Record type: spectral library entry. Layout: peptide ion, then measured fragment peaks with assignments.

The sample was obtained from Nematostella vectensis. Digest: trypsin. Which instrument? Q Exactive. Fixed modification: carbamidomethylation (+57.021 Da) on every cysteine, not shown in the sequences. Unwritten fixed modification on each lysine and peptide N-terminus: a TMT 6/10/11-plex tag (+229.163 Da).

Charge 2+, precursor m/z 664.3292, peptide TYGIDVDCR
112.050 ... 0.02, 112.087 ... 0.04 [imm. R-NH3], 116.070 ... 0.02, 133.043 ... 0.05 [imm. C(cam)], 133.060 ... 0.02
136.075 ... 0.02 [imm. Y], 158.092 ... 0.04 [y1-NH3], 175.118 ... 0.11 [y1], 176.159 ... 0.07, 188.159 ... 0.03
203.059 ... 0.03, 230.169 ... 0.23 [whole tag], 244.139 ... 0.03, 276.064 ... 0.02 [internal-DC], 287.190 ... 0.03
303.222 ... 0.05 [a1], 318.122 ... 0.10 [y2-NH3], 331.217 ... 0.12 [b1], 335.148 ... 1.00 [y2], 376.274 ... 0.02
433.148 ... 0.03 [y3-NH3], 450.175 ... 0.01 [y3], 466.285 ... 0.03 [a2], 494.280 ... 0.05 [b2], 549.243 ... 0.13 [y4]
551.301 ... 0.09 [b3], 618.823 ... 0.02, 636.390 ... 0.04, 668.288 ... 0.02, 722.359 ... 0.03
779.410 ... 0.27 [b5], 834.375 ... 0.04 [y7], 878.479 ... 0.04 [b6], 993.505 ... 0.26 [b7], 997.436 ... 0.05 [y8]
1098.485 ... 0.03, 1152.498 ... 0.03, 1169.521 ... 0.09, 1170.517 ... 0.18, 1309.633 ... 0.01
Estimated confidence: very strong, 99%

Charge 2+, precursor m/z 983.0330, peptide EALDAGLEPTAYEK
100.103 ... 0.05, 110.071 ... 0.07, 136.076 ... 0.06 [imm. Y], 140.047 ... 0.33, 168.065 ... 0.06
175.118 ... 0.14, 176.159 ... 0.14, 182.058 ... 0.05, 188.159 ... 0.08, 230.169 ... 1.00 [whole tag]
307.104 ... 0.09, 325.115 ... 0.08, 331.217 ... 0.15 [a1], 359.212 ... 0.41 [b1], 376.275 ... 0.54 [y1]
402.255 ... 0.06 [a2], 430.248 ... 0.42 [b2], 472.297 ... 0.06, 505.316 ... 0.18 [y2], 515.339 ... 0.06 [a3]
543.332 ... 0.23 [b3], 569.375 ... 0.11, 658.359 ... 0.70 [b4], 668.379 ... 0.20 [y3], 729.397 ... 0.17 [b5]
739.417 ... 0.09 [y4], 786.416 ... 0.25 [b6], 802.457 ... 0.07, 871.507 ... 0.08 [a7], 899.497 ... 0.21 [b7]
937.517 ... 0.51 [y6], 974.528 ... 0.11, 1000.550 ... 0.06 [a8], 1028.543 ... 0.35 [b8], 1066.562 ... 0.10 [y7]
1236.662 ... 0.06 [y9], 1307.705 ... 0.12 [y10], 1422.724 ... 0.05 [y11], 1807.929 ... 0.11, 1808.922 ... 0.32
Estimated confidence: very strong, 99%